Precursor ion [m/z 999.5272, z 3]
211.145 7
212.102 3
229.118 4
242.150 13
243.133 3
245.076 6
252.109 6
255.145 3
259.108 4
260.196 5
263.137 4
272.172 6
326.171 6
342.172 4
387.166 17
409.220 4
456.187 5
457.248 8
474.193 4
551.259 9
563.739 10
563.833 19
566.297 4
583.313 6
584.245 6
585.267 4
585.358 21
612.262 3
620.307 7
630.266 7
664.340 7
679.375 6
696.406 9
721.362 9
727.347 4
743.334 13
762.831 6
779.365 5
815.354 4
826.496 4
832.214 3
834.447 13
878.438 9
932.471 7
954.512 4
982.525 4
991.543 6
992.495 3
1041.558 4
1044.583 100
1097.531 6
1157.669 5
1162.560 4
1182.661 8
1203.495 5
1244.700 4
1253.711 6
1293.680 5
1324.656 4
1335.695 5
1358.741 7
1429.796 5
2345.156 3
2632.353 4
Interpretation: LQVNQLSQADLDELANSIPILTYGQPR
Confidence: 0.99
Modified residues: none; Error: -0.6 ppm; Intensity explained: 42%; Order not shown by the fragments: L1-Q2, V3-L6, S7-A9, D10-A15, P19-I20, T22-Y23, G24-Q25, P26-R27
Identified fragments:
211.145 internal IP
229.118 internal DL
242.150 b2
243.133 internal EL
245.076 internal DE
255.145 y2-NH3
272.172 y2
457.248 y4
566.297 b5-NH3
679.375 b6-NH3
696.406 b6
721.362 y6
834.447 y7
982.525 b9
1044.583 y9
1157.669 y10
1244.700 y11
1358.741 y12

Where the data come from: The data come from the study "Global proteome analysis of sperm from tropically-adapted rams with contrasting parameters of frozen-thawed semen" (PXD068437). Sample origin: Ovis aries. The sample: strain: hair sheep. enzyme=trypsin. Instrument of acquisition: Q Exactive Plus.